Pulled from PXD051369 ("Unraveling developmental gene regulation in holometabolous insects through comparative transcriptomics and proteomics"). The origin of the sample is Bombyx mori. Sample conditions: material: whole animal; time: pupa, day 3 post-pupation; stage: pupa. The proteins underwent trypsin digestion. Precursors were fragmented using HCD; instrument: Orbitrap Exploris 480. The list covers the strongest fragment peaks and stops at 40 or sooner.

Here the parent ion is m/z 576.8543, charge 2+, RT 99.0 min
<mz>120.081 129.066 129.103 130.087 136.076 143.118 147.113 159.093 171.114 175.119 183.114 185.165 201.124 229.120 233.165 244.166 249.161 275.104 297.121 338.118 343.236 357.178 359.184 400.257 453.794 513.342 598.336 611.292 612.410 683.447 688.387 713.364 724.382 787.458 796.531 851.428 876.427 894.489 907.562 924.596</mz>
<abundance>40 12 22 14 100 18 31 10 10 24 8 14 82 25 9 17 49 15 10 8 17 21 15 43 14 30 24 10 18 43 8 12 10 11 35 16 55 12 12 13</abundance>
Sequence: DLQLAVLGPVK, firm
Monoisotopic mass: 1151.6914 Da; Error: +2.3 ppm; Protein: AAA+ ATPase domain-containing protein (A0A8R2HQM3); Position in protein: 582-592; Protein's organism: Bombyx mori; Order not shown by the fragments: D1-L2, P9-V10
Interpreted peaks: 147.11 = y1 +K, 343.24 = y3 +PV, 400.26 = y4 +G, 513.34 = y5 +L, 612.41 = y6 +V, 683.45 = y7 +A, 796.53 = y8 +L, 924.60 = y9 +Q, 229.12 = b2 +DL, 357.18 = b3 +Q, 129.10 = y1-H2O, 130.09 = y1-NH3, 907.56 = y9-NH3, 201.12 = a2, 143.12 = int(AV-CO), 171.11 = int(AV)